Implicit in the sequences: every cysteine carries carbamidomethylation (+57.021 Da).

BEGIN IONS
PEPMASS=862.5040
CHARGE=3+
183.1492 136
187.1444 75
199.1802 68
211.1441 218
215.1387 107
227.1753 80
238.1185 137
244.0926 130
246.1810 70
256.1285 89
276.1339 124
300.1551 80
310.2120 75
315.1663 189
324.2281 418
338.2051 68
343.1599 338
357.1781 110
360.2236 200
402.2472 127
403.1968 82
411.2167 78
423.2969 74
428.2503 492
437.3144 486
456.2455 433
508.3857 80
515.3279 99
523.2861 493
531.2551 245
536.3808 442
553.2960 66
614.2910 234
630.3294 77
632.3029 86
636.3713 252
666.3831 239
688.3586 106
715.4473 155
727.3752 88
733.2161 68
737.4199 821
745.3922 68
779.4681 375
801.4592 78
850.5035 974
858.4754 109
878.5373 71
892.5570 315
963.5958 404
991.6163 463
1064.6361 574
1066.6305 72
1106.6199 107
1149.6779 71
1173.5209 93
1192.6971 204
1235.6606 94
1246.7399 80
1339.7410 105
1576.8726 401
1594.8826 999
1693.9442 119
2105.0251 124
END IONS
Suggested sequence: IGEGVPIILVPSAFQTLITIYNVK (near certain, 99%)
Modifications: none
Calculated monoisotopic mass: 2584.4880 Da
Precursor error: +0.8 ppm
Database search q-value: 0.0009
Identified fragments: {"246.1810": "y2 +VK", "360.2236": "y3 +N", "523.2861": "y4 +Y", "636.3713": "y5 +I", "737.4199": "y6 +T", "850.5035": "y7 +I", "963.5958": "y8 +L", "1064.6361": "y9 +T", "1192.6971": "y10 +Q", "1594.8826": "y14", "1693.9442": "y15 +V", "300.1551": "b3 +IGE", "357.1781": "b4 +G", "456.2455": "b5 +V", "553.2960": "b6 +P", "666.3831": "b7 +I", "779.4681": "b8 +I", "892.5570": "b9 +L", "991.6163": "b10 +V", "1246.7399": "b13 +PSA", "1576.8726": "y14-H2O", "428.2503": "a5", "183.1492": "internal-PI-CO", "187.1444": "internal-TL-CO", "199.1802": "internal-II-CO", "211.1441": "internal-PI", "215.1387": "internal-TL", "227.1753": "internal-II", "238.1185": "internal-PSA-H2O", "244.0926": "internal-GEG", "256.1285": "internal-PSA", "276.1339": "internal-FQ", "310.2120": "internal-VPI", "324.2281": "internal-PII", "343.1599": "internal-GEGV", "403.1968": "internal-PSAF", "423.2969": "internal-VPII", "437.3144": "internal-PIIL", "531.2551": "internal-PSAFQ", "536.3808": "internal-PIILV", "632.3029": "internal-PSAFQT"}

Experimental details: Taxonomy: Arabidopsis thaliana. Cleaved with trypsin. Instrument for these spectra: Q Exactive HF. Charge deconvolution was applied to those fragments whose charge was readable.